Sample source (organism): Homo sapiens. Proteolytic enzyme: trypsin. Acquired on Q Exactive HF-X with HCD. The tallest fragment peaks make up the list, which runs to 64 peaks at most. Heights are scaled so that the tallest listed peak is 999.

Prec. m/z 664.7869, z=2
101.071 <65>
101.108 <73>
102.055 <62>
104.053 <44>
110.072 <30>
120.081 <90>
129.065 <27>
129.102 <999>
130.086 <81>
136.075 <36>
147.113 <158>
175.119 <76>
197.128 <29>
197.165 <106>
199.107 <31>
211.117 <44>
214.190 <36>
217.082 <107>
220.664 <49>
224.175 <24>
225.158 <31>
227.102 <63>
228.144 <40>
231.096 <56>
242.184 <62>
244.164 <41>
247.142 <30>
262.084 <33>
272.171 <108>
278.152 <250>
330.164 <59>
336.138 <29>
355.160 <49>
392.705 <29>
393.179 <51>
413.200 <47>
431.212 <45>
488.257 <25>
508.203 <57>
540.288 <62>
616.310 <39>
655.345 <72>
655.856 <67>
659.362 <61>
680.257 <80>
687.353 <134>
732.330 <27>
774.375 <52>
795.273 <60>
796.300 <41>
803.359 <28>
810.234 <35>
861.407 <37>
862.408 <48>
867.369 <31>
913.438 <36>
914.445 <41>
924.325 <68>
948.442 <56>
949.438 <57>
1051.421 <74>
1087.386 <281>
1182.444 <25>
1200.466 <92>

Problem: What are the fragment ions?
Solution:
a1 101.108
E immonium 102.055
M immonium 104.053
y1-H2O 129.102
y1-NH3 130.086
Y immonium 136.075
y1 147.113
a2 214.190
b2-H2O 224.175
b2-NH3 225.158
b2 242.184
y2 278.152
y3 393.179
y4 508.203
y6 680.257
y7 795.273
b7-H2O 803.359
y8 924.325
b9 1051.421
y9 1087.386
b10 1182.444
y10 1200.466

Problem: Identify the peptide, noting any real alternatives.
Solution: KIYEDGDDDMK (0.99)
Probable co-eluting peptide: ARPSQFPEQSSSAQQNAR [z=3] - y1 175.119, b2 228.144, y4 488.257, b5 540.288, y5 616.310, b6 687.353, y9 948.442